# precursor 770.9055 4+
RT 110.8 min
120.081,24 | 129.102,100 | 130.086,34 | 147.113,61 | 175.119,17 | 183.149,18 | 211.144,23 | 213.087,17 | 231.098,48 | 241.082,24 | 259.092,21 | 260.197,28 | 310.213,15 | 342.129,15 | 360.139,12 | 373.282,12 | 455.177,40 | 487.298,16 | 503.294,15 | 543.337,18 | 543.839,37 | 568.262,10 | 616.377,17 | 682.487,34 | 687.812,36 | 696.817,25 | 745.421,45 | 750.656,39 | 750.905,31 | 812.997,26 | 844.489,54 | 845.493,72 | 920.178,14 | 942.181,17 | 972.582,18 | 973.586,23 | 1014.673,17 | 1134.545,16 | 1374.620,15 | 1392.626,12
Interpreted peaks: y1 147.11, y2 260.20, y3 373.28, y6 682.49, y9 1014.67, b2 259.09, b3 360.14, b11 1392.63, b11^2+ 696.82, y1-H2O 129.10, y1-NH3 130.09, b2-H2O 241.08, b3-H2O 342.13, b11-H2O 1374.62, b11-H2O^2+ 687.81, a2 231.10, internal-PLV 310.21, immonium F 120.08
Putative IDs: {"EETEELKRFDDPGLM[+15.9949]LM[+15.9949]GFKPLVLLK": "90%"}
Modified residues: oxidation on M15 and oxidation on M17; Precursor mass error: -1.5 ppm; Bonds covered: 8 of 25; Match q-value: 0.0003; Protein match: X-ray repair cross-complementing protein 6 (XRCC6, P12956); Residues: 332-357; Taxon: Homo sapiens

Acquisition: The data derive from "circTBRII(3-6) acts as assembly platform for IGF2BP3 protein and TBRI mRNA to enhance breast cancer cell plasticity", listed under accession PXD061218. Species sampled: Homo sapiens. Sample details: strain: MDA-MB-231; material: cell lysate; extract: RNA pull-down with biotinylated antisense probe, on-bead tryptic digest. Cleaved with trypsin. Data were collected with HCD fragmentation on Orbitrap Exploris 480.